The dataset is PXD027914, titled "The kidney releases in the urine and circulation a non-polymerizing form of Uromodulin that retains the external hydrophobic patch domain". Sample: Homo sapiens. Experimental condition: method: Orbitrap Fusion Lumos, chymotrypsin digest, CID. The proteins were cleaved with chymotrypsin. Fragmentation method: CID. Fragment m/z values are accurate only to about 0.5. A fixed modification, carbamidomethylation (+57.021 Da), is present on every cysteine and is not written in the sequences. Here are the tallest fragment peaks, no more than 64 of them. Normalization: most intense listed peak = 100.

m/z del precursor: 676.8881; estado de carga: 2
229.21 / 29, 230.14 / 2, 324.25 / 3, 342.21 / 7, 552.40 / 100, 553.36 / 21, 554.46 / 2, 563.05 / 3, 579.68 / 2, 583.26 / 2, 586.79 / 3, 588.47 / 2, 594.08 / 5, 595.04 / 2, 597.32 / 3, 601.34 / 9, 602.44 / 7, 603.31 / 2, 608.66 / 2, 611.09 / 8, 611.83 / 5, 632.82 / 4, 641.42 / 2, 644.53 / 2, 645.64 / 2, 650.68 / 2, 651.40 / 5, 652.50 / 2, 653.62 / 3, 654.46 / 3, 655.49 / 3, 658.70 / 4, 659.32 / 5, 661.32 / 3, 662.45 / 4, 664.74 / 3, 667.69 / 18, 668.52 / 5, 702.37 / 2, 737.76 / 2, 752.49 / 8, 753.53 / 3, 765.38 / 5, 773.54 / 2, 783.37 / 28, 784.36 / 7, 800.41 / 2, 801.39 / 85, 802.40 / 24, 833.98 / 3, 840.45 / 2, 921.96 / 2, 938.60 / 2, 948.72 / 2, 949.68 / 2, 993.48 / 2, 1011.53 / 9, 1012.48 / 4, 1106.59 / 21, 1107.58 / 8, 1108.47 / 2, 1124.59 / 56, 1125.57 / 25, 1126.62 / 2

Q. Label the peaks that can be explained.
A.
229.21 → y2 +PL
342.21 → y3 +L
552.40 → y5 +PI
651.40 → y6 +V
752.49 → y7 +T
601.34 → b6
702.37 → b7 +T
801.39 → b8 +V
1011.53 → b10 +PI
1124.59 → b11 +L
324.25 → y3-18
583.26 → b6-18
783.37 → b8-18
993.48 → b10-18
1106.59 → b11-18
667.69 → precursor-18^2+
553.36 → y5 iso1
652.50 → y6 iso1
753.53 → y7 iso1
784.36 → b8-18 iso1
802.40 → b8 iso1
1012.48 → b10 iso1
1107.58 → b11-18 iso1
1125.57 → b11 iso1

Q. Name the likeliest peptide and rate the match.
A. TLAEGETVPILPL
Estimated confidence: 0.99

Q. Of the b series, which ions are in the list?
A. b6, b7, b8, b10 and b11.